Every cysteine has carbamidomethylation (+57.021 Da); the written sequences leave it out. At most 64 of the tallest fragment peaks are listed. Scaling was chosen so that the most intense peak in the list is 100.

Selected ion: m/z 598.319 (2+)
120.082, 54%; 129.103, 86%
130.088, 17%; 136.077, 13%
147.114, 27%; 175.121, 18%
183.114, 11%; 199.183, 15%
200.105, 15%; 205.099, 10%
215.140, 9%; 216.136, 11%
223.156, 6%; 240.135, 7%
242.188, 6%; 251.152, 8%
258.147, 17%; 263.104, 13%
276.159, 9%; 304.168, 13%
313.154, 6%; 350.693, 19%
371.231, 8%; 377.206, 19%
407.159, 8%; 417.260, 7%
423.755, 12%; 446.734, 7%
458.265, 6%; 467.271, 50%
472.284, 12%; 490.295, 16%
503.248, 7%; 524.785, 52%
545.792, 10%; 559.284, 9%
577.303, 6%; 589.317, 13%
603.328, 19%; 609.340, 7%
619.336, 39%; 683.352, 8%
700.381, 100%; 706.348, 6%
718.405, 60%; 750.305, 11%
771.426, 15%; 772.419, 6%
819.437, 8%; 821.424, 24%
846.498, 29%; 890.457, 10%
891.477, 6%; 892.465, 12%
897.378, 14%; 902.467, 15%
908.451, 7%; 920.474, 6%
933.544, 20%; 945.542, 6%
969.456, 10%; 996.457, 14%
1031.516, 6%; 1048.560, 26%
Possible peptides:
  FN(deam)SKVELTEK 99%
PTMs: deamidation on N2
Theoretical neutral mass: 1194.6132 Da
Backbone bonds with an ion: 9 of 9
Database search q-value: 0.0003
Precursor neutral mass: 1194.623 Da
Order not shown by the fragments: none
What each peak is: {"Imm-F": 120.082, "y1-H2O": 129.103, "y1-NH3": 130.088, "y1": 147.114, "internal LT": 215.140, "internal SK": 216.136, "y2-H2O": 258.147, "b2": 263.104, "y2": 276.159, "y3": 377.206, "y7++": 423.755, "y8-H2O++": 458.265, "y8++": 467.271, "y4-H2O": 472.284, "y4": 490.295, "y9++": 524.785, "b5": 577.303, "precursor-H2O++": 589.317, "y5": 619.336, "b6": 706.348, "y6": 718.405, "b7": 819.437, "y7": 846.498, "b8-H2O": 902.467, "b8": 920.474, "y8": 933.544, "b9-H2O": 1031.516, "y9": 1048.560}

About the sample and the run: Peptides were produced with trypsin as the protease. Spectra from Orbitrap Fusion Lumos, fragmentation method HCD.